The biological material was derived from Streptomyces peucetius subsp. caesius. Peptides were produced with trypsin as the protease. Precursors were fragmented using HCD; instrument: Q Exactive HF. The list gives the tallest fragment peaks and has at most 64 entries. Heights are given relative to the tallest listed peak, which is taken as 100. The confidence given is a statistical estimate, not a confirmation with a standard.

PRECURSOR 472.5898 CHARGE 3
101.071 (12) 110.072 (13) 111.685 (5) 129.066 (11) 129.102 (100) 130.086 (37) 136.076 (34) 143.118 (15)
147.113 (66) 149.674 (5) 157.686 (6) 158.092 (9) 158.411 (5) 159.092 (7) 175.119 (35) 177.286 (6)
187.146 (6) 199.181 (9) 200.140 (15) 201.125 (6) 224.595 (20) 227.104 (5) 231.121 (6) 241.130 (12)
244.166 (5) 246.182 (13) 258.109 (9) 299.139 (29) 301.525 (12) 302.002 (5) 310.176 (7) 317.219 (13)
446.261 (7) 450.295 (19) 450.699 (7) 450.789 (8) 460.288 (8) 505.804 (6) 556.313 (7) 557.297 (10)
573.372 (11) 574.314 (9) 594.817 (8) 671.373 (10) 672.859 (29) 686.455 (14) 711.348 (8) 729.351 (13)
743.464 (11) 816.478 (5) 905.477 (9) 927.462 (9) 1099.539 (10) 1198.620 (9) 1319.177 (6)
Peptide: AGVDRETIQEAVK (almost certain)
Modified residues: none
Formula: C59H102N18O22
Theoretical neutral mass: 1414.7416 Da
Mass error: +4.2 ppm
Matched intensity: 49%
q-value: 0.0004
From protein: Alkyl hydroperoxide reductase AhpD (ahpD, A0ABY6IEJ6)
Organism: Streptomyces peucetius
Precursor neutral mass: 1414.748 Da
Residues whose order the peaks leave open: D4-T7
Peak labels: a2 at 101.071 | b2 at 129.066 | y1-H2O at 129.102 | y1-NH3 at 130.086 | y1 at 147.113 | a3 at 200.140 | b5-H2O 2+ at 241.130 | y2 at 246.182 | y3 at 317.219 | y4 at 446.261 | y5-H2O at 556.313 | y5-NH3 at 557.297 | y5 at 574.314 | y10 2+ at 594.817 | y12 2+ at 672.859 | b7-H2O at 711.348 | b7 at 729.351 | b10 at 1099.539